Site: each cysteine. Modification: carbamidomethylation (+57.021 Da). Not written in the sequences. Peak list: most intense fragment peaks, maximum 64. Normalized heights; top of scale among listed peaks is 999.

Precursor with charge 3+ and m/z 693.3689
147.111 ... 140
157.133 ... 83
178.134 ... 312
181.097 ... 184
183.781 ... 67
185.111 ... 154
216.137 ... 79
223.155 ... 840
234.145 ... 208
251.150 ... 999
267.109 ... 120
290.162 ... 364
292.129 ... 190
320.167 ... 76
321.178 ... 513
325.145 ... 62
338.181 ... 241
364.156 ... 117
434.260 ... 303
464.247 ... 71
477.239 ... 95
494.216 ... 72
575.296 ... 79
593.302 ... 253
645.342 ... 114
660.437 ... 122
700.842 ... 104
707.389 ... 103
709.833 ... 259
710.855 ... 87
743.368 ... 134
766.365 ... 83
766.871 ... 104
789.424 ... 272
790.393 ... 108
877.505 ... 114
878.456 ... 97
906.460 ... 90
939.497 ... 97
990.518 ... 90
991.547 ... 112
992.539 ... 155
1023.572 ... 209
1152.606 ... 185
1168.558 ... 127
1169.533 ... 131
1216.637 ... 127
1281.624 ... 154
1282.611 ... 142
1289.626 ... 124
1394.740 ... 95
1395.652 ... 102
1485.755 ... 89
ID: HLSPSAPVHETFDLIISSK
Conf.: confident
Other contenders: none
Modified residues: none
Calculated monoisotopic mass: 2077.0844 Da
Error: +0.2 ppm
Share of listed intensity explained: 55%
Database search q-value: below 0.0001
Precursor neutral mass: 2077.085 Da
Order taken from the database: H1-L2, P4-A6, P7-V8, T11-D13
Identified fragments:
147.111  y1
216.137  y2-H2O
223.155  a2
234.145  y2
251.150  b2
267.109  int HE
320.167  b3-H2O
321.178  y3
338.181  b3
434.260  y4
575.296  b6-H2O
593.302  b6
645.342  y11++
660.437  y6
700.842  b13-H2O++
709.833  b13++
789.424  b8
1023.572  y9
1152.606  y10

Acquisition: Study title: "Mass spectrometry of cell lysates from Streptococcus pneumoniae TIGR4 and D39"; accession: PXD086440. Species listed for the study: Streptococcus pneumoniae TIGR4 and Streptococcus pneumoniae D39. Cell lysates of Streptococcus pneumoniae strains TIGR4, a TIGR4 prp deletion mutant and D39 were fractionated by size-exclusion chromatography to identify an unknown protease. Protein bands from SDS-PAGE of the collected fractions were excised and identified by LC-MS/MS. Digestion: trypsin. Acquisition instrument: Q Exactive HF.